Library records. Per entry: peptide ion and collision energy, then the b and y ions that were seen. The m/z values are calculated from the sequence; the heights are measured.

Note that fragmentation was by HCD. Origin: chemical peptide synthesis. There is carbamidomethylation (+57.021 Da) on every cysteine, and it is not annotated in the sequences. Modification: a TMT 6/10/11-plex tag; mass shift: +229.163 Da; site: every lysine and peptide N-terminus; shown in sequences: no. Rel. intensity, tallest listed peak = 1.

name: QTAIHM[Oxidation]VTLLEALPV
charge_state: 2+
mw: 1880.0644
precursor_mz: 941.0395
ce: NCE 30
mz: [1666.9399,1553.8558,1482.8187,1353.7761,1240.6921,1127.6080,1026.5604,927.4919,833.9736,780.4565,777.4316,741.9130,677.3917,643.3976,620.8497,564.3077,530.3136,528.3028,513.7838,328.2231,215.1390]
intensity: [0.030,0.030,0.020,0.030,0.020,0.020,0.050,0.040,0.060,0.060,0.940,1.000,0.450,0.060,0.500,0.430,0.020,0.010,0.220,0.040,0.320]
ion: ["b13+","b12+","b11+","b10+","b9+","b8+","b7+","b6+","b13++","b5+","b12++","b11++","b10++","b4+","b9++","b8++","b3+","y5+","b7++","y3+","y2+"]

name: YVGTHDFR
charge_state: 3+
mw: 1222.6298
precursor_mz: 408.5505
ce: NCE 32
mz: [831.4108,732.3423,675.3209,650.3711,574.2732,549.3234,492.3019,451.7321,437.2143,416.2090,393.2336,366.6748,338.1641,322.1874,287.6403,175.1190]
intensity: [0.040,0.120,0.040,0.330,0.230,0.500,0.250,0.120,0.500,0.020,0.500,0.040,0.060,1.000,0.540,0.280]
ion: ["y7+","y6+","y5+","b4+","y4+","b3+","b2+","b6++","y3+","y7++","b1+","y6++","y5++","y2+","y4++","y1+"]

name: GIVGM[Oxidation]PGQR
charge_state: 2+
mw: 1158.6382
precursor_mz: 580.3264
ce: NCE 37
mz: [985.5338,873.4611,857.4752,760.3770,703.4010,661.3086,556.3656,499.3441,457.2518,400.2757,303.1775,287.1917,175.1190]
intensity: [0.067,0.040,0.067,0.107,0.600,0.133,0.933,0.507,0.547,0.773,0.053,0.400,1.000]
ion: ["b8+","y8+","b7+","y7+","b5+","y6+","b4+","b3+","y4+","b2+","y2+","b1+","y1+"]